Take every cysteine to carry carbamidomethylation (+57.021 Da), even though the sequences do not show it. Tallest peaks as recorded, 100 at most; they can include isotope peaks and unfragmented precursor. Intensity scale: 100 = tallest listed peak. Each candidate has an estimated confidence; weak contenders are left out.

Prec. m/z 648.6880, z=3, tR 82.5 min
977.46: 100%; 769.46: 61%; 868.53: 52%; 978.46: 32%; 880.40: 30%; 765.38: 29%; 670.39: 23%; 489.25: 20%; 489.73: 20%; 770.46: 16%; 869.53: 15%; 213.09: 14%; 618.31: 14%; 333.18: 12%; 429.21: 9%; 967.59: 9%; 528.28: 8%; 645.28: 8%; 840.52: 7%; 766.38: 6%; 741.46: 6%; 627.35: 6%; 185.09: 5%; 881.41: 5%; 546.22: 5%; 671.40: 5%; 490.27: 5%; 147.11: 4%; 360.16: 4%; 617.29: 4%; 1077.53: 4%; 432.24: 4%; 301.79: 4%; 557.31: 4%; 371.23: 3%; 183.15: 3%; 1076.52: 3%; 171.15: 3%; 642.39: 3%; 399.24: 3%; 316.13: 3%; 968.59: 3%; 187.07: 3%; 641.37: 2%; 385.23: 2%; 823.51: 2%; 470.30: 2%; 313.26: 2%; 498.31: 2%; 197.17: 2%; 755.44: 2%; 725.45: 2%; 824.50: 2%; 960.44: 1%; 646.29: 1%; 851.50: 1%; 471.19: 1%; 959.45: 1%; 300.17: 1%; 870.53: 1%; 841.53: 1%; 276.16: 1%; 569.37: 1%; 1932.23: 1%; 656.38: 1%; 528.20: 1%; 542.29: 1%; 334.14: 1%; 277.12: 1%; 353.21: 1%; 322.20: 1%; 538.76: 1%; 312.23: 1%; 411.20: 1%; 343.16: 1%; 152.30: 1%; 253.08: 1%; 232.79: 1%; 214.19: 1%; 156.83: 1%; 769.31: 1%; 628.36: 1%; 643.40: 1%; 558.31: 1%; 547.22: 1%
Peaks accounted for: int PD-CO 185.09, int EG 187.07, int PD 213.09, a2 214.19, y2 276.16, int FE 277.12, int WL 300.17, int LVV 312.23, int EW 316.13, y3 333.18, int FEG 334.14, int EGVG 343.16, b3-H2O 353.21, int PDF 360.16, b3 371.23, b6++ 385.23, int WLV 399.24, int IEW-H2O 411.20, int IEW 429.21, y4 432.24, int WLVV 498.31, int EWLV 528.28, int IEWL 542.29, int PDFEG 546.22, int PDFEG 13C 547.22, b4 557.31, b4 13C 558.31, y6 618.31, int PDFEGV 645.28, int PDFEGV 13C 646.29, b5 670.39, b5 13C 671.40, a6 741.46, y7 765.38, y7 13C 766.38, b6 769.46, b6 13C 770.46, b7-NH3 851.50, b7 868.53, b7 13C 869.53, y8 880.40, y8 13C 881.41, y9-H2O 959.45, b8 967.59, b8 13C 968.59, y9 977.46, y9 13C 978.46, y10 1076.52
Peptide candidates:
1. KIEWLVVVPDFEGVGEK, 99%
PTMs: none
Chemical formula: C92H142N20O26
Calculated monoisotopic mass: 1943.0404 Da
Error: +0.9 ppm
Backbone bonds with an ion: 12 of 16
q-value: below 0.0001
Protein: YCII-related domain-containing protein (SMACR_05525, A0A8S8ZXJ2)
Protein's organism: Sordaria macrospora
Precursor neutral mass: 1943.042 Da
Residues the ladder does not order: K1-E3, E12-G13, E16-K17

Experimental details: Species of origin: Sordaria macrospora. Protein digestion was performed with trypsin.